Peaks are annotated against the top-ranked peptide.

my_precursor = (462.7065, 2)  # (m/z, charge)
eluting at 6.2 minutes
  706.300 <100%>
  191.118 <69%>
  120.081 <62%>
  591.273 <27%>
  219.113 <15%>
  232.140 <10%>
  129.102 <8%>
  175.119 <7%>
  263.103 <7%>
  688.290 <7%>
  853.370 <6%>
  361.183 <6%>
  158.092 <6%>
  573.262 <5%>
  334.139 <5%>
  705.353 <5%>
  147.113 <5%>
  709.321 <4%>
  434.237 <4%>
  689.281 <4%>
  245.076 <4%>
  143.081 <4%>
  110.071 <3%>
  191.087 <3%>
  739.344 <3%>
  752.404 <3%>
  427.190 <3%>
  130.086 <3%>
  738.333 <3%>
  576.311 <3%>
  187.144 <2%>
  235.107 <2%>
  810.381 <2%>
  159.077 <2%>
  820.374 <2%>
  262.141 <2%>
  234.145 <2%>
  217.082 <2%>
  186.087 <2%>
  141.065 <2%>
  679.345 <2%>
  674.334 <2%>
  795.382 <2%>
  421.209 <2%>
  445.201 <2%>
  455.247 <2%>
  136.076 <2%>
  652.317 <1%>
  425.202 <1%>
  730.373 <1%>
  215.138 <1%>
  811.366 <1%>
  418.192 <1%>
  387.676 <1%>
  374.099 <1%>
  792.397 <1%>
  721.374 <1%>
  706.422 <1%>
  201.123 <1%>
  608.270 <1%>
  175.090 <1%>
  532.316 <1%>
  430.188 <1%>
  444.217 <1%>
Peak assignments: 175.12 -> y1 | 232.14 -> y2 | 361.18 -> y3 | 591.27 -> y5 | 706.30 -> y6 | 853.37 -> y7 | 427.19 -> y7^2 | 219.11 -> b2 | 334.14 -> b3 | 158.09 -> y1-NH3 | 444.22 -> y4-H2O | 445.20 -> y4-NH3 | 573.26 -> y5-H2O | 688.29 -> y6-H2O | 191.12 -> a2 | 217.08 -> internal-DE-CO | 235.11 -> internal-FD-CO | 245.08 -> internal-DE | 263.10 -> internal-FD | 120.08 -> imm. F
Candidates, best first: {"AFDETEGR": "secure, 99%"}
Mods: none | Bonds covered: 6 of 7 | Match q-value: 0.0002

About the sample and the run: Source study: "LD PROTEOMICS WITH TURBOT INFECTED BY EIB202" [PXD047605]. Derived from Scophthalmus maximus. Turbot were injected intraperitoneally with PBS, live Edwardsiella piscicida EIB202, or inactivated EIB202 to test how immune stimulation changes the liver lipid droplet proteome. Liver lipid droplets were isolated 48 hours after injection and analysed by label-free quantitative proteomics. Sample conditions: material: liver lipid droplets; time: 48 hours post-injection; treatment: PBS injection (control). Enzyme used for proteolysis: trypsin. The mass spectrometer used was Q Exactive HF, with HCD as the fragmentation method.